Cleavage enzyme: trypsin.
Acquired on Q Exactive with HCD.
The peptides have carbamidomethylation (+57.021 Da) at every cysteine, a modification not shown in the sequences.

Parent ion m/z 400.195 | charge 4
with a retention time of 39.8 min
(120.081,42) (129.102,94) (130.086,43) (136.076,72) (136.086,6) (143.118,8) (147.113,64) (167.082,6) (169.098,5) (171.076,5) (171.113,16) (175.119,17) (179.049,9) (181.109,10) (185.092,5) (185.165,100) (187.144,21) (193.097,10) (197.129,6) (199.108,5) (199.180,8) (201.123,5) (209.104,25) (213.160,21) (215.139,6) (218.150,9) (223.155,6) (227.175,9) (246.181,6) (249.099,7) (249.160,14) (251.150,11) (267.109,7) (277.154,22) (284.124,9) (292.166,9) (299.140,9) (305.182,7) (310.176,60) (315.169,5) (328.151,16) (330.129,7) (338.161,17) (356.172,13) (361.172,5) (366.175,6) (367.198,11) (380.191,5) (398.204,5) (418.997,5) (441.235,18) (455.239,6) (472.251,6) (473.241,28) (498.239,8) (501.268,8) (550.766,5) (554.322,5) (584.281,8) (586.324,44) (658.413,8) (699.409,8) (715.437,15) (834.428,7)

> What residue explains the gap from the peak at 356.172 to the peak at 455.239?
The step is 99.067; valine (V) has residue mass 99.068 and matches it.

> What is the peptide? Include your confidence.
HAFVEHLHEMGYK
Probability: 99%
Other candidates: none

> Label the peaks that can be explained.
120.081 is Imm-F | 129.102 is y1-H2O+ | 130.086 is y1-NH3+ | 136.076 is Imm-Y | 147.113 is y1+ | 181.109 is a2+ | 209.104 is b2+ | 292.166 is y2-H2O+ | 310.176 is y2+ | 338.161 is b3-H2O+ | 356.172 is b3+ | 361.172 is b6++ | 366.175 is int(VEH) | 367.198 is y3+ | 380.191 is int(EHL) | 455.239 is b4+ | 498.239 is y4+ | 550.766 is b9++ | 584.281 is b5+ | 834.428 is b7+

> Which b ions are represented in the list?
b2, b3, b4, b5, b6, b7 and b9.

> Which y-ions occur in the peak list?
y1, y2, y3 and y4.

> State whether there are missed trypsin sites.
No missed sites.

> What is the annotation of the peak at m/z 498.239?
That peak, m/z 498.239, is y4+: the last 4 residues (MGYK), charge 1+.